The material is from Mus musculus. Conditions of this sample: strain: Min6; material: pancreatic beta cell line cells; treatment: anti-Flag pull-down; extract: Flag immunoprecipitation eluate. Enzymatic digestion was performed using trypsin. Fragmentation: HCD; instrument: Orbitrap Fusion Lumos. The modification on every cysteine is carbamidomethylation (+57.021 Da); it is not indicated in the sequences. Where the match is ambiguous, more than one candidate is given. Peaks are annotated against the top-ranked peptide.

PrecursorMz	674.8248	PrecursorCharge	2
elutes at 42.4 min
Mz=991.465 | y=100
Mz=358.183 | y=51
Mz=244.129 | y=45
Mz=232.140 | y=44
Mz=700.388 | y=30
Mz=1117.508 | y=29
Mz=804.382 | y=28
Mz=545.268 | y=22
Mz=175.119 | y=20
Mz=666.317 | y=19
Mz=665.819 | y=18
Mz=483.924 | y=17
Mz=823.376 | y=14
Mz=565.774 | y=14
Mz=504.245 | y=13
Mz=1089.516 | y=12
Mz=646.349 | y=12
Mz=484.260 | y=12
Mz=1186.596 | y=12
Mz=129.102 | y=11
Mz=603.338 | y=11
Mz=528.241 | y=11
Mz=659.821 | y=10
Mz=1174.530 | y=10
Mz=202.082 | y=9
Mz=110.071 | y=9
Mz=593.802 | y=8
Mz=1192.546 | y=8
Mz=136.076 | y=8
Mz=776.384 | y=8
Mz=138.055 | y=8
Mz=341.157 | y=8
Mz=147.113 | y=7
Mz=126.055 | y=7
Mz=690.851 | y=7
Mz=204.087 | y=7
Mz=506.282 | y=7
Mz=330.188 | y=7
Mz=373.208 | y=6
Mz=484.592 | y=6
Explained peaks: 175.119 y1+, 202.082 b2+, 232.140 y2+, 330.188 a3+, 341.157 b3-NH3+, 358.183 b3+, 528.241 y5-NH3+, 545.268 y5+, 565.774 y10-NH3++, 665.819 precursor-H2O++, 666.317 precursor-NH3++, 776.384 a7+, 804.382 b7+, 823.376 y7+, 991.465 y9+, 1089.516 a10+, 1117.508 b10+, 1174.530 b11+
Candidate sequences:
  SNRPAFMPSEGR 99%
Modified residues: none
Formula: C56H89N19O18S
Calculated monoisotopic mass: 1347.6354 Da
Matched intensity: 62%
Backbone bonds with an ion: 6 of 11
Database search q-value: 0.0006
Termini: one end was not made by the enzyme
Order not fixed by the main ion series: S1-N2, P4-A5, F6-M7, P8-E10